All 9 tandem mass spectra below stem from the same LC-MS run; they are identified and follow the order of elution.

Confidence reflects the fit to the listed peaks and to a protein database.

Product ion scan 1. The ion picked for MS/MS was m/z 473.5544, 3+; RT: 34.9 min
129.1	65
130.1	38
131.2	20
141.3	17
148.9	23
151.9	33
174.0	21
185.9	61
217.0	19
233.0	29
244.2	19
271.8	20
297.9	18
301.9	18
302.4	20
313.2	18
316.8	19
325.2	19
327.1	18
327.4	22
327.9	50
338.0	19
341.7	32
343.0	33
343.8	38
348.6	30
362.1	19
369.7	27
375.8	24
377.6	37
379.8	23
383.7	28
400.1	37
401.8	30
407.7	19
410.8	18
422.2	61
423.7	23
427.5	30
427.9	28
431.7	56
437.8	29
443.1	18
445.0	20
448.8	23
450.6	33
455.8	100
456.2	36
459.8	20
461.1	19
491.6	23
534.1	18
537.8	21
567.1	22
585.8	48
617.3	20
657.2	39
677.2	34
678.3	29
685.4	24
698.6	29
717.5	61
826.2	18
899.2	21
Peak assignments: 617.3 -> y11 2+; 185.9 -> b2 +GQ; 327.9 -> b4 +AA; 445.0 -> b8 2+
Rank 1: GQAAEHM[+15.9949]FGTTPR
Match probability: 0.90

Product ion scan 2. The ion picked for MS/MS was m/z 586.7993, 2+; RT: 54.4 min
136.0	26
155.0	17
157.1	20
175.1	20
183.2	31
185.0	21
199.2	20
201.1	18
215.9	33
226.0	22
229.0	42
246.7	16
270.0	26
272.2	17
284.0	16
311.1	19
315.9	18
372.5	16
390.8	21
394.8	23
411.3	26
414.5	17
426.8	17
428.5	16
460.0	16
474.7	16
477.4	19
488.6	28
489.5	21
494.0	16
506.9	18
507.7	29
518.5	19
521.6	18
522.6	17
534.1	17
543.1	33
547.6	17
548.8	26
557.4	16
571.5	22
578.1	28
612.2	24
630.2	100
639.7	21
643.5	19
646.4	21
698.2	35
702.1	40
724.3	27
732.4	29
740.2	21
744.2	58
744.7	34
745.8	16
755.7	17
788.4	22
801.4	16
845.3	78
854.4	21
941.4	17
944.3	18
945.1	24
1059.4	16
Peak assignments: 175.1 -> y1 +R; 630.2 -> y6; 744.2 -> y7 +N; 845.3 -> y8 +T; 944.3 -> y9 +V; 1059.4 -> y10 +D; 229.0 -> b2 +ID; 543.1 -> b5 +VTN; 201.1 -> a2; 612.2 -> y6-H2O or a6
Rank 1: IDVTNPATGER
Match probability: 0.99

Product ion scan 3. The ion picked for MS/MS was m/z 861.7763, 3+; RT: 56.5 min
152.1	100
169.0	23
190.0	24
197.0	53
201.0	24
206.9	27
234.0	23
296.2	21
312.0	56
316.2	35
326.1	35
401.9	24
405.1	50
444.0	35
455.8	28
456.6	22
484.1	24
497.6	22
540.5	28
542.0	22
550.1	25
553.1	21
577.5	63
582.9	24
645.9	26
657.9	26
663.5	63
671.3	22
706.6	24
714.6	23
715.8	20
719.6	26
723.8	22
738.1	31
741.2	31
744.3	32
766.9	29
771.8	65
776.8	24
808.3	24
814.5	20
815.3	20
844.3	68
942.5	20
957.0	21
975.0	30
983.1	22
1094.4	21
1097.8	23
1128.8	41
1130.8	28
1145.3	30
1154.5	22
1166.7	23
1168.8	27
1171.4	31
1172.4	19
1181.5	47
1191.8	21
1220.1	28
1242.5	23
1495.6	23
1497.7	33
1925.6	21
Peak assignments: 201.0 -> y4 2+; 814.5 -> y8; 942.5 -> y9 +Q; 1171.4 -> y11 +DN; 1242.5 -> y12 +A; 719.6 -> y14 2+ +PV; 771.8 -> b24 3+; 1154.5 -> y11-NH3; 316.2 -> a3; 671.3 -> y13 2+ or b14 2+; 1172.4 -> y11 13C
Rank 1: SKKDTLTTAAGAPVADNQNAQTAGPR
Match probability: 0.90

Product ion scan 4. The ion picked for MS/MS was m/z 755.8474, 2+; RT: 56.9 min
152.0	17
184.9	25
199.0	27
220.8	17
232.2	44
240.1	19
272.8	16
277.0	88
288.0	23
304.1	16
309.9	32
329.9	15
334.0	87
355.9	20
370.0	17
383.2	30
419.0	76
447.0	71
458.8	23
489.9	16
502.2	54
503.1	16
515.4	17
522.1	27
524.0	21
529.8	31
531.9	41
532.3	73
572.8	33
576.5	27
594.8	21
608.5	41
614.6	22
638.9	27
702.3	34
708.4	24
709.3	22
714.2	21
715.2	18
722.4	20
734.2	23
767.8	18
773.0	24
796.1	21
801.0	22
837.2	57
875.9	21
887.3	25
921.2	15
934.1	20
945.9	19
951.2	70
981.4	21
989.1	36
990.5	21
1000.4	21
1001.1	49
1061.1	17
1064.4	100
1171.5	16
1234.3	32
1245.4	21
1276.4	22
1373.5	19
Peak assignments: 304.1 -> y2 +ER; 502.2 -> y4 +PT; 837.2 -> y7 +SM[+15.9949]T; 951.2 -> y8 +N; 1064.4 -> y9 +I; 1234.3 -> y11 +GI; 277.0 -> b2 +M[+15.9949]E; 334.0 -> b3 +G; 447.0 -> b4 +I; 981.4 -> a9; 419.0 -> y7 2+ or a4; 503.1 -> y4 13C
Rank 1: M[+15.9949]EGIINSM[+15.9949]TPTER
Match probability: 0.99

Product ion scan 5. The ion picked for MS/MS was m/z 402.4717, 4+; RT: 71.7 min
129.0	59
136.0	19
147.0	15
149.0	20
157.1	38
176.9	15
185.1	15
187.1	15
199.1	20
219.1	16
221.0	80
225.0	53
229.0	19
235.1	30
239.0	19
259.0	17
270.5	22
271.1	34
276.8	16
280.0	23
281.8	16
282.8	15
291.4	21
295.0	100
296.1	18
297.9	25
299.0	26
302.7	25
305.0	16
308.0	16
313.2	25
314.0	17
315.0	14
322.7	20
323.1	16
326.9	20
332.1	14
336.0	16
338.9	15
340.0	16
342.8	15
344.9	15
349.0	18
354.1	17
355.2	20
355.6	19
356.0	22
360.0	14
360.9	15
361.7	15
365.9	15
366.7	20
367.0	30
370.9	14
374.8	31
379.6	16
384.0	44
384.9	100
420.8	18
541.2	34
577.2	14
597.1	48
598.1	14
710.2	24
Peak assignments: 597.1 -> y5; 710.2 -> y6 +L; 185.1 -> b2 +AI; 313.2 -> b3 +K; 384.9 -> y3-H2O; 598.1 -> y5 13C
Rank 1: AIKLEQDVLGHNNR
Match probability: 0.90

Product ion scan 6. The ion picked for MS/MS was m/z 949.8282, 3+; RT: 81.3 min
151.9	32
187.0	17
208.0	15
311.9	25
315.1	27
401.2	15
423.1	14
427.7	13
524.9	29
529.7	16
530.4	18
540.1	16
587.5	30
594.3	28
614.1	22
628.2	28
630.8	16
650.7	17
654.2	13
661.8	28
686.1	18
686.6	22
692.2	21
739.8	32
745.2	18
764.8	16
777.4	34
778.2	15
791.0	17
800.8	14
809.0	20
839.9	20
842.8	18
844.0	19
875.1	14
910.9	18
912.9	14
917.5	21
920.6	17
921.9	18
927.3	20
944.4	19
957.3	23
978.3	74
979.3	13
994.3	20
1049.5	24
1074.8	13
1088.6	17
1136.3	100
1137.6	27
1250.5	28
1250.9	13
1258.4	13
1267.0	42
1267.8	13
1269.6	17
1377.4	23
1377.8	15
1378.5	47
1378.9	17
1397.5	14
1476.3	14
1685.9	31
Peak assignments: 777.4 -> y7; 978.3 -> y9 +NS; 1049.5 -> y10 +A; 1136.3 -> y11 +S; 1377.4 -> y14 +GAI; 1267.0 -> y25 2+; 187.0 -> b2 +VS; 315.1 -> b3 +K; 614.1 -> b6 +PTT; 530.4 -> b10 2+; 686.6 -> b13 2+ +IAQ; 764.8 -> b15 2+ +VG; 791.0 -> b16-H2O 2+; 778.2 -> y7 13C; 979.3 -> y9 13C
Rank 1: VSKPTTTSKEIAQVGAISANSDTSIGER
Match probability: 0.90

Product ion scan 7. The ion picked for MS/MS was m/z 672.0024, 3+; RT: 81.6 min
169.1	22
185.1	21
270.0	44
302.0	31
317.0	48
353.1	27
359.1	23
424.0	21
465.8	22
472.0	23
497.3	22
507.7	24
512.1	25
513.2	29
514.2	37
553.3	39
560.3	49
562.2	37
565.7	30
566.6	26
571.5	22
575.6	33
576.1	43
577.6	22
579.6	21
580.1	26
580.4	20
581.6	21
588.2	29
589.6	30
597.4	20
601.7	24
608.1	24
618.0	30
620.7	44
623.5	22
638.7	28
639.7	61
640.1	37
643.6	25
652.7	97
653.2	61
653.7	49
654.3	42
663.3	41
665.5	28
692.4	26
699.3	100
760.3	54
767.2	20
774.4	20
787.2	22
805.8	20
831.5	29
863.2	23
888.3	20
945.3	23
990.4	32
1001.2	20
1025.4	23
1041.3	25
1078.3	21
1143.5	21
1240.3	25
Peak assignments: 317.0 -> y3 +AAR; 560.3 -> y5 +NE; 760.3 -> y7 +SI; 831.5 -> y8 +A; 888.3 -> y9 +G; 576.1 -> y11 2+ +DM[+15.9949]; 652.7 -> y13 2+ +PG; 514.2 -> b5; 692.4 -> b7-H2O; 185.1 -> a2
Rank 1: LVTEAPVPGDM[+15.9949]GASINEAAR
Match probability: 0.90

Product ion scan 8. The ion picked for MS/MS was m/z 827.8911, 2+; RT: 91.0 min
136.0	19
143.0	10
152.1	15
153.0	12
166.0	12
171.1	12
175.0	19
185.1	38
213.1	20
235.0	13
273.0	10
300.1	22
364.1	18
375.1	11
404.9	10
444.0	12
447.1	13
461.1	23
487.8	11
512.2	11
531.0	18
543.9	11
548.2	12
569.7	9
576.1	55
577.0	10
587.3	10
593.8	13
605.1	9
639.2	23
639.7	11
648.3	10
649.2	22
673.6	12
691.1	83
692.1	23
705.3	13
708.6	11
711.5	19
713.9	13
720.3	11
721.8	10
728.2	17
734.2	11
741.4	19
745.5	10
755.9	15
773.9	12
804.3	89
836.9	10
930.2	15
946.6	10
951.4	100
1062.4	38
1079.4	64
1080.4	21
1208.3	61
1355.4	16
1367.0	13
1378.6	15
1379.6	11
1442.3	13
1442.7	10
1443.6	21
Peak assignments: 175.0 -> y1 +R; 461.1 -> y4 +ASQ; 691.1 -> y6 +DD; 804.3 -> y7 +L; 951.4 -> y8 +F; 1079.4 -> y9 +Q; 1208.3 -> y10 +E; 1355.4 -> y11 +M[+15.9949]; 1442.7 -> y12 +S; 721.8 -> y12 2+; 213.1 -> b2 +VL; 300.1 -> b3 +S; 447.1 -> b4 +M[+15.9949]; 185.1 -> a2; 548.2 -> a5; 576.1 -> y5 or b5; 1062.4 -> b9-NH3 or y9-NH3; 692.1 -> y6 13C; 1080.4 -> y9 13C
Rank 1: VLSM[+15.9949]EQFLDDASQR
Match probability: 0.99

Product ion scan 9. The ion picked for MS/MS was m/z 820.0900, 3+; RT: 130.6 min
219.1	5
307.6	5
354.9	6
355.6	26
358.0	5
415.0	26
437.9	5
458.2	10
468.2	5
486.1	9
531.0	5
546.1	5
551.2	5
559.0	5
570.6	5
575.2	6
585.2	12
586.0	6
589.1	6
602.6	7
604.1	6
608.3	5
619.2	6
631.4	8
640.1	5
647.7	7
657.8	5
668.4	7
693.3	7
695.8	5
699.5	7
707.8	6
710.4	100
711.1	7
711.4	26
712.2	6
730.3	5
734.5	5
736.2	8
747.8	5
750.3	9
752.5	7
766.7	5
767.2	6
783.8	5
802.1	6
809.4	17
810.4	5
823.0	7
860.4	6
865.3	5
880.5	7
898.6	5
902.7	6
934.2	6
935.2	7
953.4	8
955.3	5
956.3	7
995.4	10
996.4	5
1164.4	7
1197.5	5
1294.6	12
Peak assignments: 710.4 -> y6; 355.6 -> y6 2+; 809.4 -> y7 +V; 880.5 -> y8 +A; 995.4 -> y9 +D; 1197.5 -> y11 +TT; 1294.6 -> y12 +P; 647.7 -> y12 2+; 1164.4 -> b11; 631.4 -> b12 2+ +P; 693.3 -> y6-NH3; 458.2 -> b5-H2O; 865.3 -> b8-H2O; 810.4 -> y7 13C; 996.4 -> y9 13C
Rank 1: STESAM[+15.9949]FLAPIPTTDAVPPVIER
Match probability: 0.90

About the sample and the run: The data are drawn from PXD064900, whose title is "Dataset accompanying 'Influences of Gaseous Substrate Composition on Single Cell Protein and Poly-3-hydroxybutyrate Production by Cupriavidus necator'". Taxon: Cupriavidus necator H16. Cupriavidus necator was grown in bioreactors on different H2:CO2 gas ratios (1:1, 3:1, 8:1) to study single cell protein and PHB production. Cell pellets were sampled on days 0, 1 and 7 for label-free proteomics to compare protein expression across gas ratios and time. Sample details: strain: H16 (ATCC 17699); material: cell pellet; medium: defined minimal medium DSM 55 modified. Proteins were digested with trypsin. The instrument used was Orbitrap Fusion Lumos. Fragment masses are of low resolution, good to about 0.5 m/z.